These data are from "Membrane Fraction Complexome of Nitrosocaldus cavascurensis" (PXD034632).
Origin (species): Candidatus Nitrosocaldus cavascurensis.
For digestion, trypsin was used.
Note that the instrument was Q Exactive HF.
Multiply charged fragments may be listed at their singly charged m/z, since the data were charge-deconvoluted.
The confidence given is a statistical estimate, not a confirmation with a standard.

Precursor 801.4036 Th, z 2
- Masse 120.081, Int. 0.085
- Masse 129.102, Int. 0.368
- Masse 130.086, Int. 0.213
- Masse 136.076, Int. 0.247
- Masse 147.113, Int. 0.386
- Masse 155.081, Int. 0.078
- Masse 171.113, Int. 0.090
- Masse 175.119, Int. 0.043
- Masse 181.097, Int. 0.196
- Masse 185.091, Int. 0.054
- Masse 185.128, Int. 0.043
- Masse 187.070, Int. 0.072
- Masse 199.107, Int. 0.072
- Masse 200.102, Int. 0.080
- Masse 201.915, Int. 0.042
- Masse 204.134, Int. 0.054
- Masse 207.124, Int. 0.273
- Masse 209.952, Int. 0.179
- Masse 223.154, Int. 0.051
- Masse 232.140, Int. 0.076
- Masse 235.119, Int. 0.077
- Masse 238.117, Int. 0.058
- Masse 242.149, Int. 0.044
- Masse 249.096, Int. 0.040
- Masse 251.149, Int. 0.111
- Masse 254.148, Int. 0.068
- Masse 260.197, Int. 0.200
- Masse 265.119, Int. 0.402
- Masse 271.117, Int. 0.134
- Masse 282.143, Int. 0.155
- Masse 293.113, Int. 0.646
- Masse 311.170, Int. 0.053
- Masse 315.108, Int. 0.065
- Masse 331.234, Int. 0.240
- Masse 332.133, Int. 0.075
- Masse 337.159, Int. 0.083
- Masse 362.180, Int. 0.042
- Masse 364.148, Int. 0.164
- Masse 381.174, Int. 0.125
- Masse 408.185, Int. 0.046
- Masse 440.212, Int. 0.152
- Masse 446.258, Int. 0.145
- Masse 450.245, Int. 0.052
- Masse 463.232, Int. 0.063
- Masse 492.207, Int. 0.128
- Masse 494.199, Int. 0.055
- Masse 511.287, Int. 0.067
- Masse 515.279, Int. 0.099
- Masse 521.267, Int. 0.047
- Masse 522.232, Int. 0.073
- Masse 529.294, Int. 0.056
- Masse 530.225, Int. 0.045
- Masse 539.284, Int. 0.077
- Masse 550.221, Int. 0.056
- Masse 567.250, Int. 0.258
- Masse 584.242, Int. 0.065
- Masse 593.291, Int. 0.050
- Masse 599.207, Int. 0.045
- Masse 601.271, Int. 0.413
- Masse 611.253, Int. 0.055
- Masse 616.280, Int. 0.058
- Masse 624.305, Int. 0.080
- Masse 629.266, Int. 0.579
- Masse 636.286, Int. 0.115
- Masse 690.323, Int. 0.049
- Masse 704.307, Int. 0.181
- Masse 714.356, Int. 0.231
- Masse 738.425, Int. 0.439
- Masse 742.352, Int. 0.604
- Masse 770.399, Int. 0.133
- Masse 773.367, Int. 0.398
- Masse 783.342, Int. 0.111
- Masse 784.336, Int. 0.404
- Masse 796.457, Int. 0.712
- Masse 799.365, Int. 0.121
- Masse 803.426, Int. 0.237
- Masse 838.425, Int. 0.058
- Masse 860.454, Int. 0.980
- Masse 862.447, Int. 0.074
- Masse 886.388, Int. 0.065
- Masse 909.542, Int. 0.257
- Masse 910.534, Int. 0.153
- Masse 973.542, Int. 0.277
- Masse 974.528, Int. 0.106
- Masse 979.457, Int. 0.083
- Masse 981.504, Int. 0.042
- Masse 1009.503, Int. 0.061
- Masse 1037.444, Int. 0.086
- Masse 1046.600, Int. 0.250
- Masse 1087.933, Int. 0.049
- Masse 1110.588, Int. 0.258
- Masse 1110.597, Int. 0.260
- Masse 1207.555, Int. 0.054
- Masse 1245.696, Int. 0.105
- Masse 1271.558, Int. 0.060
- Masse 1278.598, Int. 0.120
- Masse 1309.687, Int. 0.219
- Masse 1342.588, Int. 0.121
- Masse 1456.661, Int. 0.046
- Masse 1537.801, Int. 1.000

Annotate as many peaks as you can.
860.454 (y(8)), 796.457 (y(8)-CH4SO), 293.113 (b(2)), 742.352 (b(6)), 629.266 (b(5)), 601.271 (a(5)), 265.119 (a(2)), 147.113 (y(1)), 129.102 (y(1)-H2O), 973.542 (y(9)), 1110.597 (y(10)), 909.542 (y(9)-CH4SO), 1046.600 (y(10)-CH4SO), 136.076 (imm Y), 331.234 (y(3)), 803.426 (y(7)), 714.356 (a(6)), 1309.687 (y(12)), 130.086 (y(1)-NH3), 260.197 (y(2)), 364.148 (b(3)), 440.212 (b(8)-NH3++), 446.258 (y(4)), 492.207 (b(4)), 1342.588 (b(12)), 799.365 (b(7)), 1278.598 (b(12)-CH4SO), 636.286 (b(11)++), 1245.696 (y(12)-CH4SO), 337.159 (internal AQH), 1009.503 (b(9)), 1271.558 (b(11)), 529.294 (y(5)-CH4SO), 611.253 (b(5)-H2O), 450.245 (internal AQHL), 593.291 (y(5)), 981.504 (a(9))

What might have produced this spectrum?
YEAQHLGPLM[+15.9949]DALK (confident)

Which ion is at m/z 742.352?
m/z 742.352 is identified as b(6), representing the first 6 residues (YEAQHL), charge 1+.

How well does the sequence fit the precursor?
Calculated m/z 801.4032 implies an error of +0.4 ppm.

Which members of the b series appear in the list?
b2, b3, b4, b5, b6, b7, b9, b11 and b12.